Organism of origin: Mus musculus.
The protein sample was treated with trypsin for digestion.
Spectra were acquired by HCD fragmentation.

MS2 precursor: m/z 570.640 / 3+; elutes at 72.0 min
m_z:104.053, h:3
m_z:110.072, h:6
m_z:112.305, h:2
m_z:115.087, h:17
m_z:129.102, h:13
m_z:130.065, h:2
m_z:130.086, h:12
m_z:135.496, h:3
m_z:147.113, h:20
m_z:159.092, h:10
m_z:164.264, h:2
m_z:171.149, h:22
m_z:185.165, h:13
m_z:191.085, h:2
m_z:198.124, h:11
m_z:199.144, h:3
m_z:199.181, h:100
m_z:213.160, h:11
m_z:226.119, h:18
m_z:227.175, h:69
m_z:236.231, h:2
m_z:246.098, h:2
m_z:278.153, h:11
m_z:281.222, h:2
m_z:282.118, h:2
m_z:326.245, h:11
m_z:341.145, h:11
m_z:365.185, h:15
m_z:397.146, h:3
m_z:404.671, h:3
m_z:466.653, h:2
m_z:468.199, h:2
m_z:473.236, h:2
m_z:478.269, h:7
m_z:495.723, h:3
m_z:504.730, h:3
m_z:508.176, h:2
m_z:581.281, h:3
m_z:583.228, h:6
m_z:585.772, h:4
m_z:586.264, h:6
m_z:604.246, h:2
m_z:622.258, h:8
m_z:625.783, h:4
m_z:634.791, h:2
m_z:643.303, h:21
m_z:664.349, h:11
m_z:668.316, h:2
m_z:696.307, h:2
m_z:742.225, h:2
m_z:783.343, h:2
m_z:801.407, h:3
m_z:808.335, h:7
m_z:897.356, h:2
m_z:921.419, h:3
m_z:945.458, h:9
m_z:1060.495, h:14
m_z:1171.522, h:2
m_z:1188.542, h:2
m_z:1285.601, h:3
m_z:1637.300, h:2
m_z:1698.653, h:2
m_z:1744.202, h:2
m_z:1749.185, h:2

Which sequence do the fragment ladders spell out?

Converting the precursor at m/z 570.640 (3+) to neutral mass gives 1708.898 Da.

The y ladder begins at 19.018 (water plus a proton) and is read from the C-terminus:
y1 147.113: +128.095 = K
y2 278.153: +131.040 = M
y3 365.185: +87.032 = S
y4 478.269: +113.084 = L/I
y5 664.349: +186.080 = W
y6 801.407: +137.058 = H
y8 945.458: +144.051 = a mass that would fit G + S
y9 1060.495: +115.037 = D
y10 1188.542: +128.047 = Q
y11 1285.601: +97.059 = P
From the end of the y ladder to the whole peptide (MH+): 424.30 = an open gap

b ladder from the N-terminus, baseline proton = 1.007:
b2 227.175: +226.168 = possibly L/I + L/I
b3 326.245: +99.070 = V

b 326.245 plus y 1285.601 differs from the neutral mass plus two protons by 99.07 = V

Together the steps give {226.168}VVPQD{144.051}HWLSMK, with each open stretch written as its mass. Mass does not tell L from I, so L stands for either.

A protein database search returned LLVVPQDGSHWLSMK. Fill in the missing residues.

The gap of 226.168 is LL, calculated 226.168.
The gap of 144.051 is GS, calculated 144.053.
The whole peptide comes to 1708.897 Da, against 1708.898 measured.

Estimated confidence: 99%
Explained peaks: 104.05 (immonium M), 110.07 (immonium H), 129.10 (y1-H2O), 130.09 (y1-NH3), 147.11 (y1), 159.09 (immonium W), 171.15 (int. VV-CO), 185.17 (int. LV-CO), 198.12 (int. PQ-CO), 199.14 (int. VV), 199.18 (a2), 213.16 (int. LV), 226.12 (int. PQ), 227.18 (b2), 278.15 (y2), 282.12 (int. GSH), 326.25 (b3), 341.15 (int. PQD), 365.19 (y3), 397.15 (int. DGSH), 468.20 (int. GSHW), 473.24 (y8++), 478.27 (y4), 585.77 (y10-H2O++), 586.26 (y10-NH3++), 622.26 (int. PQDGSH), 634.79 (y11-NH3++), 643.30 (y11++), 664.35 (y5), 801.41 (y6), 945.46 (y8), 1060.50 (y9), 1171.52 (y10-NH3), 1188.54 (y10), 1285.60 (y11)